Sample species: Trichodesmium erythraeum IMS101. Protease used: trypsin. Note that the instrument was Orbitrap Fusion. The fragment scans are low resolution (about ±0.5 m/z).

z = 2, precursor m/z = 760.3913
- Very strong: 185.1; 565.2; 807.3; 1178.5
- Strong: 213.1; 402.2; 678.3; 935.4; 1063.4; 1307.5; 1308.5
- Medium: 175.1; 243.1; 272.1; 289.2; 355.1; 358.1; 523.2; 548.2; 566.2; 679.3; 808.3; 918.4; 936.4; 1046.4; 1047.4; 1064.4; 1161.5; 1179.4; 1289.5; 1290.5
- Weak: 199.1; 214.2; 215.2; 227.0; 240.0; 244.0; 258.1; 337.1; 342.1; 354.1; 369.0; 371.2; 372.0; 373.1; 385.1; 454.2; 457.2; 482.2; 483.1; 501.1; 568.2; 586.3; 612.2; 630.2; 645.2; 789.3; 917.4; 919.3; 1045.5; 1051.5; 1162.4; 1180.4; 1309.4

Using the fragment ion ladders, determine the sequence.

Precursor m/z = 760.3913, charge = 2+, neutral mass = 1518.768 Da.

y ions, from the C-terminus, starting at water plus a proton (19.018):
y1 175.1: +156.1 = R
y2 289.2: +114.1 = N
y3 402.2: +113.0 = L/I
y4 565.2: +163.0 = Y
y5 678.3: +113.1 = L/I
y6 807.3: +129.0 = E
y7 935.4: +128.1 = K/Q
y8 1063.4: +128.0 = K/Q
y9 1178.5: +115.1 = D
y10 1307.5: +129.0 = E
Going from the last y ion to the whole peptide (MH+): 212.3 = a gap that may be D + P, or L/I + V (this step gives no order)

b series from the N-terminal end, starting value H+ (1.007):
b2 213.1: +212.1 = a gap that may be D + P, or L/I + V (this step gives no order)
b3 342.1: +129.0 = E
b4 457.2: +115.1 = D

Sequence with mass gaps: <gap 212.1>ED(K/Q)(K/Q)ELYLNR. L = Leu or Ile.

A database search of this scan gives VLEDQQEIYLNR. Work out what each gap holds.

The gap of 212.1 is VL, calculated 212.152.
The whole peptide comes to 1518.768 Da, against 1518.768 measured.

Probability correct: 99%
Ions assigned: 175.1 y1 | 289.2 y2 | 402.2 y3 | 565.2 y4 | 678.3 y5 | 807.3 y6 | 935.4 y7 | 1063.4 y8 | 1178.5 y9 | 1307.5 y10 | 213.1 b2 | 342.1 b3 | 457.2 b4 | 272.1 y2-17 | 385.1 y3-17 | 548.2 y4-17 | 789.3 y6-18 | 917.4 y7-18 | 918.4 y7-17 | 1045.5 y8-18 | 1046.4 y8-17 | 523.2 y8-18(2+) | 1161.5 y9-17 | 1289.5 y10-18 | 645.2 y10-18(2+) | 568.2 b5-17 | 185.1 a2 | 566.2 y4 13C | 679.3 y5 13C | 808.3 y6 13C | 919.3 y7-17 13C | 936.4 y7 13C | 1047.4 y8-17 13C | 1064.4 y8 13C | 1162.4 y9-17 13C | 1179.4 y9 13C | 1308.5 y10 13C